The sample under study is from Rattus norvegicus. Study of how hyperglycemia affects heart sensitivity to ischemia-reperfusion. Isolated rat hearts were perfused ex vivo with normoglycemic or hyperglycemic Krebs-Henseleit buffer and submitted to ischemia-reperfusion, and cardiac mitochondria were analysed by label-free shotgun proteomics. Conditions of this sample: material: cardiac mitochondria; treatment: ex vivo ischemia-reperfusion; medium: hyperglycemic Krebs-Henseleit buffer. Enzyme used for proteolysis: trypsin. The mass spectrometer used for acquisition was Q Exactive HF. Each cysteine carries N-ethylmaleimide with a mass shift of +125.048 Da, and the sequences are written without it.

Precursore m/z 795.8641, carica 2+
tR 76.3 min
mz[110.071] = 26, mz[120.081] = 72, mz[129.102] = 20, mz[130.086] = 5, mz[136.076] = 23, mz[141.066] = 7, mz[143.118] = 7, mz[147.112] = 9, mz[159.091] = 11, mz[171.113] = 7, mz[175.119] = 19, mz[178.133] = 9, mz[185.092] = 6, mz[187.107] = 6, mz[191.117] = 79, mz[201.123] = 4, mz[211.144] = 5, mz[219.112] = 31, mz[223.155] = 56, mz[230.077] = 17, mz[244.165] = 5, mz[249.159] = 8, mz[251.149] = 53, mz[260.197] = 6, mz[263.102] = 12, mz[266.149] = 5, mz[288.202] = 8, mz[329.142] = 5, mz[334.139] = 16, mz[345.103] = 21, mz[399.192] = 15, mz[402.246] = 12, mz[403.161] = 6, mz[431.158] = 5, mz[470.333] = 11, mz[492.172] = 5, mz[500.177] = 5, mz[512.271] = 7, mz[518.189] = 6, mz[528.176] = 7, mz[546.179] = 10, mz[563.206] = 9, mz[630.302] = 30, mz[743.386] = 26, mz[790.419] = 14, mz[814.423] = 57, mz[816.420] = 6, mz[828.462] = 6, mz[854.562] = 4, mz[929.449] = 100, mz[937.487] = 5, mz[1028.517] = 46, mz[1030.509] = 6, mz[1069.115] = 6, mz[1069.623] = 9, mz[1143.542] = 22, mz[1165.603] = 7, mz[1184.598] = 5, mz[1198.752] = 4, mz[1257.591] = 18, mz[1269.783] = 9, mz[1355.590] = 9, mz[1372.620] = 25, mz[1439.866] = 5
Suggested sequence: AFDNDVDALCNLR [99%]
Modified residues: only the fixed ones | Monoisotopic mass: 1589.7144 Da | Error: -0.5 ppm | Matched intensity: 61% | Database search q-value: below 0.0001 | Protein match: Propionyl-CoA carboxylase beta chain, mitochondrial (Pccb, P07633) | Protein positions: 262-274 | Species: Rattus norvegicus | Precursor neutral mass: 1589.714 Da
Ions assigned:
mz,ion
120.081,imm. F
175.119,y1
191.117,a2
219.112,b2
230.077,internal DN
263.102,internal FD
288.202,y2
329.142,internal NDV
334.139,b3
345.103,internal DND
402.246,y3
431.158,b4-NH3
492.172,internal FDND
546.179,b5-NH3
563.206,b5
630.302,y4
743.386,y5
814.423,y6
929.449,y7
1028.517,y8
1143.542,y9
1257.591,y10
1355.590,y11-NH3
1372.620,y11